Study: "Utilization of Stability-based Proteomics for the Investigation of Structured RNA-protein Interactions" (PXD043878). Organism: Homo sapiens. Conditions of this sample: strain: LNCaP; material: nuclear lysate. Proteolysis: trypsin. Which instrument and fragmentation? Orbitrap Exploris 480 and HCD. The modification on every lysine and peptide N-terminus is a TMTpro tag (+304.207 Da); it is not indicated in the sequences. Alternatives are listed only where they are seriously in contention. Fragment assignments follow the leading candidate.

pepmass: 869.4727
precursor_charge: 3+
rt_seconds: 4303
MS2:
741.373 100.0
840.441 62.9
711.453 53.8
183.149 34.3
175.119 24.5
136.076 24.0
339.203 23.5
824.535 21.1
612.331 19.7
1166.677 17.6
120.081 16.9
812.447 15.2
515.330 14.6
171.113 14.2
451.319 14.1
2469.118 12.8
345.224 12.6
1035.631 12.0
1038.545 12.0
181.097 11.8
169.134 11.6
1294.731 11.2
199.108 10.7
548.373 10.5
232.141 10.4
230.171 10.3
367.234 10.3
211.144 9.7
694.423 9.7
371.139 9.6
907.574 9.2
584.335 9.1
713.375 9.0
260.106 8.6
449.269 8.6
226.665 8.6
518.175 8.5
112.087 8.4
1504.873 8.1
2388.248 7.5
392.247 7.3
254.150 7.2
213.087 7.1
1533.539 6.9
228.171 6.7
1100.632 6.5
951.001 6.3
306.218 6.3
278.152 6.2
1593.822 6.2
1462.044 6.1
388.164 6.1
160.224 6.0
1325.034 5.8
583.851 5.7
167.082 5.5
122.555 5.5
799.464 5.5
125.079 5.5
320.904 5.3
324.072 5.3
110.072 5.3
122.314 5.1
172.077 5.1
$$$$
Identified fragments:
741.373 b4
840.441 b5
711.453 y7
183.149 int(PI-CO)
175.119 y1
136.076 immonium Y
339.203 int(PIQ)
824.535 y8
612.331 b3
1166.677 y11-CH4SO
812.447 a5
515.330 y5
171.113 int(GL)
345.224 y3
1038.545 b7
181.097 int(PT-H2O)
1294.731 y12-CH4SO
199.108 int(PT)
232.141 y2
367.234 int(IPVG)
211.144 int(PI)
694.423 y7-NH3
584.335 a3
713.375 a4
260.106 int(QM)
449.269 b2
112.087 immonium R-NH3
1504.873 y14-CH4SO
392.247 b1
254.150 int(PVG)
Proposed peptides: {"SGYEVPTPIQM[+15.9949]QMIPVGLLGR": "60%", "SGYEVPTPIQMQM[+15.9949]IPVGLLGR": "35%"}
Protein's organism: Homo sapiens